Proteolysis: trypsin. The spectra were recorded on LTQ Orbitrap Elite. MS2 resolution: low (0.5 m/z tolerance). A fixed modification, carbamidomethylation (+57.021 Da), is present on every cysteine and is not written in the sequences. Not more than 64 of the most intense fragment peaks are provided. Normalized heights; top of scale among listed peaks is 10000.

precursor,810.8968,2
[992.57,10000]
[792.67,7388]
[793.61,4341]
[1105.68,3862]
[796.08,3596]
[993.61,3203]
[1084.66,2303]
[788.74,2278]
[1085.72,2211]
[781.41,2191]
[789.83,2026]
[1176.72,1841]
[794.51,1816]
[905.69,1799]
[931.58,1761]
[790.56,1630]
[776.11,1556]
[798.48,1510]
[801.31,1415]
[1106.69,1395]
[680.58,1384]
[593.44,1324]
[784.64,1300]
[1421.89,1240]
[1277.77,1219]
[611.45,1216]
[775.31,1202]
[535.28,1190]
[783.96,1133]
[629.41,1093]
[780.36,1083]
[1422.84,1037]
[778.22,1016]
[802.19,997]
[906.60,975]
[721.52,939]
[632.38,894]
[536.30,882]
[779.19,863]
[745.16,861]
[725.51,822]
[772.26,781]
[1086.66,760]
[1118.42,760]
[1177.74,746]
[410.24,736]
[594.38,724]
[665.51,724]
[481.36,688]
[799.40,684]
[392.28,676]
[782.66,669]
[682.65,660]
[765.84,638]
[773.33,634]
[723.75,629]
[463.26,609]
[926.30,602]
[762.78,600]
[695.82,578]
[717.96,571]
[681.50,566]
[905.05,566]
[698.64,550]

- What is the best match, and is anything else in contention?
  AQGSTAISLCEQLDK, 99%

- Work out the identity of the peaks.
  992.57 y8 | 792.67 y6 | 793.61 y6+i | 1105.68 y9 | 993.61 y8+i | 1176.72 y10 | 905.69 y7 | 1106.69 y9+i | 1421.89 y13 | 1277.77 y11 | 611.45 b7-H2O | 629.41 b7 | 1422.84 y13+i | 906.60 y7+i | 632.38 y5 | 1177.74 y10+i